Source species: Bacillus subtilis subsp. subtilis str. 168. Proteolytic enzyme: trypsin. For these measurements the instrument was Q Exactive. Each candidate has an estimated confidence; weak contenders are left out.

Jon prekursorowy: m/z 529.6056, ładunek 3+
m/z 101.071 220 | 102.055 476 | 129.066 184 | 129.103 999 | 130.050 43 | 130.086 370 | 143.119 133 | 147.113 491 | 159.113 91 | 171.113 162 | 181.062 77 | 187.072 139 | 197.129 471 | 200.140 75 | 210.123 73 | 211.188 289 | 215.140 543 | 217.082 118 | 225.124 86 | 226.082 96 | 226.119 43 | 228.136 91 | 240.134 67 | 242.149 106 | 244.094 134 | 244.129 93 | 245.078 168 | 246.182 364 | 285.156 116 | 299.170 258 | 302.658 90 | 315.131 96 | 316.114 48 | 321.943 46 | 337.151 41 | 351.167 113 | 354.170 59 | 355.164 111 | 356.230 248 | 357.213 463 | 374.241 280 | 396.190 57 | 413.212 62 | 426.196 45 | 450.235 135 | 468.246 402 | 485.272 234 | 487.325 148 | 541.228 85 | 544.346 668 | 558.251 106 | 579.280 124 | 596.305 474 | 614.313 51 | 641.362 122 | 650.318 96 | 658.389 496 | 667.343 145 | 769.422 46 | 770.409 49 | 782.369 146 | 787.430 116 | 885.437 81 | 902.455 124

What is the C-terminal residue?
Lysine [K].

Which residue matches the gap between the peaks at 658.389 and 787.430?
Gap of 129.041 observed, consistent with residue mass 129.043 for glutamate (E).

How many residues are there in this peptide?
The peptide is 14 residues long.

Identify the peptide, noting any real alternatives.
EIKDQADENGIQVK - 0.99

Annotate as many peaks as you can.
101.07 imm(Q); 102.06 a1; 129.10 y1-H2O; 130.09 y1-NH3; 143.12 internal GI-CO; 147.11 y1; 171.11 internal GI; 187.07 internal AD; 200.14 internal QV-CO; 215.14 a2; 217.08 internal DE-CO; 225.12 b2-H2O; 228.14 internal QV; 242.15 internal IQ; 244.09 internal DQ; 244.13 internal KD; 245.08 internal DE; 246.18 y2; 285.16 internal NGI; 299.17 internal GIQ; 315.13 internal DQA; 316.11 internal ADE; 356.23 y3-H2O; 357.21 y3-NH3; 374.24 y3; 413.21 internal NGIQ; 468.25 b4-H2O; 485.27 internal IKDQ; 487.33 y4; 544.35 y5; 596.31 b5-H2O; 614.31 b5; 641.36 y6-NH3; 658.39 y6; 667.34 b6-H2O; 769.42 y7-H2O; 770.41 y7-NH3; 782.37 b7-H2O; 787.43 y7; 885.44 y8-NH3; 902.46 y8

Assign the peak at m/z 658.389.
mz=658.389; ion=y6; description=the last 6 residues (NGIQVK), charge 1+

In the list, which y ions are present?
y1, y2, y3, y4, y5, y6, y7 and y8.

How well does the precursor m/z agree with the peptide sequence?
m/z calculated: 529.6055. Resulting error: +0.1 ppm.